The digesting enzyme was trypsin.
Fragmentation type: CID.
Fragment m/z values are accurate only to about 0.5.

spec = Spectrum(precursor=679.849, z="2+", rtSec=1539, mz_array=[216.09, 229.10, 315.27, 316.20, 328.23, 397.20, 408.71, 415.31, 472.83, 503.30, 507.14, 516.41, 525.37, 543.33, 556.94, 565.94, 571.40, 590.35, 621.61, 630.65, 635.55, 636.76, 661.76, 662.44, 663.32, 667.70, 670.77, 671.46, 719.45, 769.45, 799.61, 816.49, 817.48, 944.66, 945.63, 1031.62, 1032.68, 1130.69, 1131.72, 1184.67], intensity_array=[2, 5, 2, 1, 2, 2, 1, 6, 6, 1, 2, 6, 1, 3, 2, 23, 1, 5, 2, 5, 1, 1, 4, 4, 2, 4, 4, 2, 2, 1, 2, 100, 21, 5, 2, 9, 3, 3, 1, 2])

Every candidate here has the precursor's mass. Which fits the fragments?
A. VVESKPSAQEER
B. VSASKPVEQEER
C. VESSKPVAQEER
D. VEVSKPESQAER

Answer: D
Totals of matched b and y ions: 12 for A, 3 for B, 6 for C and 18 for D.

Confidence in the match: confident, 99%
Assigned peaks: 503.30 [y4] | 590.35 [y5] | 816.49 [y7] | 944.66 [y8] | 472.83 [y8++] | 1031.62 [y9] | 516.41 [y9++] | 1130.69 [y10] | 565.94 [y10++] | 630.65 [y11++] | 229.10 [b2] | 328.23 [b3] | 415.31 [b4] | 543.33 [b5] | 769.45 [b7] | 1184.67 [b11] | 556.94 [y10-H2O++] | 397.20 [b4-H2O] | 525.37 [b5-H2O] | 817.48 [y7 isotope] | 945.63 [y8 isotope] | 1032.68 [y9 isotope] | 1131.72 [y10 isotope]